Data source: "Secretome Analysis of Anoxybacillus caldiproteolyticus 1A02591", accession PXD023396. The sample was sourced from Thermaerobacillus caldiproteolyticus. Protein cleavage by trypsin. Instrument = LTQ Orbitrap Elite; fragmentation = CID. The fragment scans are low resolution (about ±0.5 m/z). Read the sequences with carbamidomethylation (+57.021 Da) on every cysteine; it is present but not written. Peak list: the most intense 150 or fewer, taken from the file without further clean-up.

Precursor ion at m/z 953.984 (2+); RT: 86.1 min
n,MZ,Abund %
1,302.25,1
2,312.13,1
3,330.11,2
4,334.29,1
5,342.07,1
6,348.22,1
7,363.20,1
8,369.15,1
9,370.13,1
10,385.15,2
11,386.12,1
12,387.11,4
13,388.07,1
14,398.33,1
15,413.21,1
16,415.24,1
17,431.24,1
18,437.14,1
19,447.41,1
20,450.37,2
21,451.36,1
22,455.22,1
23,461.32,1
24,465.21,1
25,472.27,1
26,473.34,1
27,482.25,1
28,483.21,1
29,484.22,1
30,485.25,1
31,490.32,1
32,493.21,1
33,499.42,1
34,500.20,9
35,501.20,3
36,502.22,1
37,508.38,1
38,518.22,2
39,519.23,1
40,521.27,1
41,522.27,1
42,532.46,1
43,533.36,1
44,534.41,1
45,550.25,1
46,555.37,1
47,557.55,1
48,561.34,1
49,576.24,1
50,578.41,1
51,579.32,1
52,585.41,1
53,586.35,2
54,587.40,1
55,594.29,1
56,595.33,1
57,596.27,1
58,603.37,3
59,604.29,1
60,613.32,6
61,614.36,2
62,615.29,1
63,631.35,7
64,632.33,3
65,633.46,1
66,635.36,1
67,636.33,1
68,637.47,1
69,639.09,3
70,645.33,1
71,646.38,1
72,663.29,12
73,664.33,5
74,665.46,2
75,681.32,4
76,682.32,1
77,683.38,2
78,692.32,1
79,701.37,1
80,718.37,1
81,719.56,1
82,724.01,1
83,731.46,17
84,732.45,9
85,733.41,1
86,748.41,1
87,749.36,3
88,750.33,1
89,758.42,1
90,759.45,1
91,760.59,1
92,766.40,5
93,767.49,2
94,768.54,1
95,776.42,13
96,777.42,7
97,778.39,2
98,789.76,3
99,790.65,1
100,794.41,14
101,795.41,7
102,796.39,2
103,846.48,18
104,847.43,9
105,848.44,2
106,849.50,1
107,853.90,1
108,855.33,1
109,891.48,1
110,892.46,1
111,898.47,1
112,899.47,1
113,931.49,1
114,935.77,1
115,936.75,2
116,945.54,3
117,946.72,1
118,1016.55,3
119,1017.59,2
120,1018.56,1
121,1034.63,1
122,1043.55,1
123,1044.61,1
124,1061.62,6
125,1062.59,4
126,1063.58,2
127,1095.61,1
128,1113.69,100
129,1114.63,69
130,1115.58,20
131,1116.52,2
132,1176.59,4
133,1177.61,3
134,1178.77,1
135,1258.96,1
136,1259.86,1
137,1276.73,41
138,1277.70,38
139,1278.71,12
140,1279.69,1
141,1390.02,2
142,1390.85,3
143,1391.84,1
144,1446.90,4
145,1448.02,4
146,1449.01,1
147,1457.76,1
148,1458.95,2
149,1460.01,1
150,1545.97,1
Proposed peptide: LSEMGIYPAVDPLASTSR
Probability: 0.99
Next best: none close
Modifications: none
Intensity explained: 69%
Protein: ATP synthase subunit beta (atpD, A0A7V9Z5L1)
Observed mass: 1905.953 Da
Order not fixed by the main ion series: L1-M4, A9-V10, P12-R18
Assigned peaks:
| m/z | ion |
|---|---|
| 500.20 | b(5)-H2O |
| 501.20 | b(5)-H2O isotope |
| 518.22 | b(5) |
| 519.23 | b(5) isotope |
| 603.37 | a(6) |
| 613.32 | b(6)-H2O |
| 631.35 | b(6) |
| 632.33 | b(6) isotope |
| 639.09 | y(12)++ |
| 731.46 | y(7) |
| 732.45 | y(7) isotope |
| 766.40 | a(7) |
| 776.42 | b(7)-H2O |
| 794.41 | b(7) |
| 795.41 | b(7) isotope |
| 846.48 | y(8) |
| 847.43 | y(8) isotope |
| 1016.55 | y(10) |
| 1017.59 | y(10) isotope |
| 1061.62 | b(10) |
| 1062.59 | b(10) isotope |
| 1113.69 | y(11) |
| 1114.63 | y(11) isotope |
| 1176.59 | b(11) |
| 1177.61 | b(11) isotope |
| 1276.73 | y(12) |
| 1277.70 | y(12) isotope |
| 1446.90 | y(14) |
| 1448.02 | y(14) isotope |